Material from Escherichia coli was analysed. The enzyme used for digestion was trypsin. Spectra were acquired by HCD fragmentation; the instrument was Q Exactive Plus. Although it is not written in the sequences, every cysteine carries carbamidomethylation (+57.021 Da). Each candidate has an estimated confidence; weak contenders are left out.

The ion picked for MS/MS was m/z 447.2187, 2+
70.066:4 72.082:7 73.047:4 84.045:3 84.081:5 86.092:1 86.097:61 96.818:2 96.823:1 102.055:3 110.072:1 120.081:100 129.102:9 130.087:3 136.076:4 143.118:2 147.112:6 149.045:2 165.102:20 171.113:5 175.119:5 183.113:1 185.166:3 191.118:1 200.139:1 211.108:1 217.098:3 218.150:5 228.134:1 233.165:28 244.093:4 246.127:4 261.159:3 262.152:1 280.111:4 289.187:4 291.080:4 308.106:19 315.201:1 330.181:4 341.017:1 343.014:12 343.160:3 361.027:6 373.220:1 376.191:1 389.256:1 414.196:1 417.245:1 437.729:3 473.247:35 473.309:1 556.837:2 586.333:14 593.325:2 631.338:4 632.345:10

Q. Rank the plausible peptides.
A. FCLPNSR - 0.99

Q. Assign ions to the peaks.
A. 120.081 Imm-F | 86.097 Imm-L/I | 473.247 y4+ | 308.106 b2+ | 586.333 y5+ | 175.119 y1+ | 70.066 Imm-P | 280.111 a2+ | 262.152 y2+ | 376.191 y3+

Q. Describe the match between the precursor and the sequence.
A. Referenced to the computed m/z of 447.2185, the error is +0.4 ppm.